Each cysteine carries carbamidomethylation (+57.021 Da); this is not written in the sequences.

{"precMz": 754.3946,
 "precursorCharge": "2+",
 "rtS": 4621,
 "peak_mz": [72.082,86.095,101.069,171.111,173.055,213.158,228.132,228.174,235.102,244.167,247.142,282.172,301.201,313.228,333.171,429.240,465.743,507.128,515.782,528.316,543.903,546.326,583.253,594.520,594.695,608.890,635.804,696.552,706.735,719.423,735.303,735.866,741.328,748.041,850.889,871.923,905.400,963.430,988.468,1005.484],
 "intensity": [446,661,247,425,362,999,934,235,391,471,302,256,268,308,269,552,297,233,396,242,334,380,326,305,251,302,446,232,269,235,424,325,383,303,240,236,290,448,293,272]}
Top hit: no reliable match
Measured neutral mass: 1506.775 Da

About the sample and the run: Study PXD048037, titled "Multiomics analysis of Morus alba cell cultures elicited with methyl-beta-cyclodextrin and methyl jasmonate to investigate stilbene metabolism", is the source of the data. The sample comes from Morus alba. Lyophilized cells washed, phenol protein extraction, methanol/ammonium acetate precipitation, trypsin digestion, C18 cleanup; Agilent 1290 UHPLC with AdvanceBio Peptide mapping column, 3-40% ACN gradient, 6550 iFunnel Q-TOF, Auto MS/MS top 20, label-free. Sample details: material: suspension culture cells; extract: total protein, phenol extraction, tryptic digest. Digest: trypsin. Instrument used: 6550 iFunnel Q-TOF LC/MS. Fragmentation used: CID.